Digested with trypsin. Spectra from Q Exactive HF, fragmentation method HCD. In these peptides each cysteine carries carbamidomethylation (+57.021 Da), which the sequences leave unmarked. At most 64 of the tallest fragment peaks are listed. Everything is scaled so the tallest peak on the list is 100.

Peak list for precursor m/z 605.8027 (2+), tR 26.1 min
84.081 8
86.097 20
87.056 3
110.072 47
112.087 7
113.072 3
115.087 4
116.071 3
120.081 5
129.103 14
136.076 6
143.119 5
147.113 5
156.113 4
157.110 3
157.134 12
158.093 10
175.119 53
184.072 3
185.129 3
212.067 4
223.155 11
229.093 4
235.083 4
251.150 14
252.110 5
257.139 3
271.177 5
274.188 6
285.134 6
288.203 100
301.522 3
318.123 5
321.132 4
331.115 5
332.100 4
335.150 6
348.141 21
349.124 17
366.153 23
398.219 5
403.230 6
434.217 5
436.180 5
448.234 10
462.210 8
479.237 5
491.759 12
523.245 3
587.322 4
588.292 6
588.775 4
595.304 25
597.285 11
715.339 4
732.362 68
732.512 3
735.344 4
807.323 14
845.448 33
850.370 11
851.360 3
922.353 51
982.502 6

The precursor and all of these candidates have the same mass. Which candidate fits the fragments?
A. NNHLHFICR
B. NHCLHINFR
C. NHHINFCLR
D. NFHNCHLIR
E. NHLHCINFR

A, i.e. NNHLHFICR.

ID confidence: high, 99%
Ions assigned:
175.119 y1 +R
335.150 y2 +C
448.234 y3 +I
595.304 y4 +F
732.362 y5 +H
845.448 y6 +L
982.502 y7 +H
491.759 y7++
229.093 b2 +NN
366.153 b3 +H
479.237 b4 +L
157.110 y1-H2O
158.093 y1-NH3
318.123 y2-NH3
715.339 y5-NH3
212.067 b2-NH3
348.141 b3-H2O
349.124 b3-NH3
462.210 b4-NH3
87.056 a1
597.285 p-NH3++
223.155 int. HL-CO
251.150 int. HL
252.110 int. NH
257.139 int. HF-CO
285.134 int. HF
398.219 int. LHF
86.097 L/I immonium
110.072 H immonium
112.087 R-NH3 immonium
120.081 F immonium